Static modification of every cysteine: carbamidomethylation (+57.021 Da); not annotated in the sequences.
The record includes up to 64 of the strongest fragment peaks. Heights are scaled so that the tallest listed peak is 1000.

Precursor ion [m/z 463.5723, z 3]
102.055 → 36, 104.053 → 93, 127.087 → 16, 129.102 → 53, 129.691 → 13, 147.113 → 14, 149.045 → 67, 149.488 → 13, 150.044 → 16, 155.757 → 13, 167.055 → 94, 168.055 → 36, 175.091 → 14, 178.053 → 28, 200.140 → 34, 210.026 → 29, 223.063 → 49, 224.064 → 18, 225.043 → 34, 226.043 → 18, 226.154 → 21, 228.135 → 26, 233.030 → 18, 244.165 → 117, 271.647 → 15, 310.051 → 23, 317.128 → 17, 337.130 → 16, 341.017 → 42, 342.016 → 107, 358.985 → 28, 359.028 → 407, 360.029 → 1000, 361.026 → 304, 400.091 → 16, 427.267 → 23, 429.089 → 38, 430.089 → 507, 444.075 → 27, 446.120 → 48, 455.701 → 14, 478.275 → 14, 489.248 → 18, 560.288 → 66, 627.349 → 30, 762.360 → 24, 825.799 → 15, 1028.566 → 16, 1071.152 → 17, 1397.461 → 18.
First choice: AKQVAEAMANMPK
Conf.: 0.90
Chemical formula: C58H101N17O18S2 | Monoisotopic mass: 1387.6952 Da | Explained intensity: 14% | Source protein: Uncharacterized protein (CHLREDRAFT_94580, A0ABF7PHH5) | Species: Chlamydomonas reinhardtii | Measured neutral mass: 1387.695 Da
Interpreted peaks:
147.113	y1
244.165	y2
489.248	y4
560.288	y5
762.360	y7
200.140	b2
427.267	b4
627.349	b6
129.102	y1-H2O
226.154	y2-H2O
102.055	Imm-E
104.053	Imm-M

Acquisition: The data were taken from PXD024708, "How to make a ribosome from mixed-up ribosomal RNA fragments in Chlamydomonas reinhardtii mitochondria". Organism of origin: Chlamydomonas reinhardtii. Digestion was done with trypsin. The measurements were made on Q Exactive.